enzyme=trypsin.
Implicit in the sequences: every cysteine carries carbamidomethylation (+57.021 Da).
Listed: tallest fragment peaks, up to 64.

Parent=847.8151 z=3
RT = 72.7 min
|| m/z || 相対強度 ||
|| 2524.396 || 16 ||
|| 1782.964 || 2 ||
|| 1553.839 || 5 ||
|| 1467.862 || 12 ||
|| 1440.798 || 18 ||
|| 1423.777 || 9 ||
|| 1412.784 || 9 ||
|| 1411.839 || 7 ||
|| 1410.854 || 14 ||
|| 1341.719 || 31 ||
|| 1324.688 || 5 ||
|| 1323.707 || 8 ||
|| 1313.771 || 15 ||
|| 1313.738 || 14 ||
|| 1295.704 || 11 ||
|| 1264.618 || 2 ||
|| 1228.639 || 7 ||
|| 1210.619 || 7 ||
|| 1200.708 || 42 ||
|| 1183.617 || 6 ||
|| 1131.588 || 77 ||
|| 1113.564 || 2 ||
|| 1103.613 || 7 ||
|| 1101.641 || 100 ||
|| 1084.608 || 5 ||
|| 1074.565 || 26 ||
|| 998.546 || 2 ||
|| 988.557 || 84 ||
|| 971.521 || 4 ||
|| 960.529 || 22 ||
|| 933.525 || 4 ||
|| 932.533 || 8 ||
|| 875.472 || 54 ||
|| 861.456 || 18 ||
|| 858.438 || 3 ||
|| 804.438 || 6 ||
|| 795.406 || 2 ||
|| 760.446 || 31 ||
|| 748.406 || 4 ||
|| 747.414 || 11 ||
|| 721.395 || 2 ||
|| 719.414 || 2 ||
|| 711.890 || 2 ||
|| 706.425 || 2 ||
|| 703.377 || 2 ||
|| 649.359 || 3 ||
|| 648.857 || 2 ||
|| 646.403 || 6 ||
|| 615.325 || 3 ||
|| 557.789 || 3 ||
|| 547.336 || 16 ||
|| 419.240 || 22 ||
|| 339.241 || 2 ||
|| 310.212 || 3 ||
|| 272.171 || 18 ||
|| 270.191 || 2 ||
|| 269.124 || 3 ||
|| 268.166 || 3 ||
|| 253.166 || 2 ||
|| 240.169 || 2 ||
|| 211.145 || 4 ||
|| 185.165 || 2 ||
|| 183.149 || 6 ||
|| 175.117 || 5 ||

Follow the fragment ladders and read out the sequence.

Charge 3+ and m/z 847.8151 put the neutral mass of the precursor at 2540.423 Da.

The y series goes from the C-terminus, and its starting value is water plus a proton (19.018):
y1 175.117: +156.099 = R
y2 272.171: +97.054 = P
y3 419.240: +147.069 = F
y4 547.336: +128.096 = K
y5 646.403: +99.067 = V
y6 760.446: +114.043 = N
y7 875.472: +115.026 = D
y8 988.557: +113.085 = L/I
y9 1101.641: +113.084 = L/I
y10 1200.708: +99.067 = V
y12 1410.854: +210.146 = a gap, perhaps L/I + P
y13 1467.862: +57.008 = G
Gap from the last y ion to MH+: 1073.57 = unidentified residues

b series, read from the N-terminus, beginning at a proton (1.007):
b2 270.191: +269.184 = a gap, perhaps L/I + R
b? 747.414: +477.223 = unidentified residues
b? 804.438: +57.024 = G
b? 861.456: +57.018 = G
b? 960.529: +99.073 = V
b? 1074.565: +114.036 = N
b? 1131.588: +57.023 = G
b? 1228.639: +97.051 = P
b? 1341.719: +113.080 = L/I
b? 1440.798: +99.079 = V

Together the steps give [269.184][477.223]GGVNGPLVLLDNVKFPR, with each open stretch written as its mass. Any L could be I.

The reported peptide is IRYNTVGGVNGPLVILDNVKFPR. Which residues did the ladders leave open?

269.184 = IR (calculated 269.185)
477.223 = YNTV (calculated 477.222)
Whole peptide: calculated 2540.423 Da, measured 2540.423.

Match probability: 99%
Peak assignments:
- y1+ +R, 175.12
- y2+ +P, 272.17
- y3+ +F, 419.24
- y4+ +K, 547.34
- y5+ +V, 646.40
- y6+ +N, 760.45
- y7+ +D, 875.47
- y8+ +L, 988.56
- y9+ +I, 1101.64
- y10+ +V, 1200.71
- y12+ +PL, 1410.85
- y13+ +G, 1467.86
- b2+ +IR, 270.19
- b6+, 747.41
- b7+ +G, 804.44
- b8+ +G, 861.46
- b9+ +V, 960.53
- b10+ +N, 1074.57
- b11+ +G, 1131.59
- b12+ +P, 1228.64
- b13+ +L, 1341.72
- b14+ +V, 1440.80
- y7-NH3+, 858.44
- y8-NH3+, 971.52
- y9-NH3+, 1084.61
- b2-NH3+, 253.17
- b11-H2O+, 1113.56
- b11-NH3++, 557.79
- b12-H2O+, 1210.62
- b13-H2O+, 1323.71
- b13-NH3+, 1324.69
- b14-NH3+, 1423.78
- b14-H2O++, 711.89
- a6+, 719.41
- a9+, 932.53
- a13+, 1313.74
- internal-PL-CO, 183.15
- internal-PL, 211.15
- internal-GPL, 268.17
- internal-NGP, 269.12
- internal-PLV, 310.21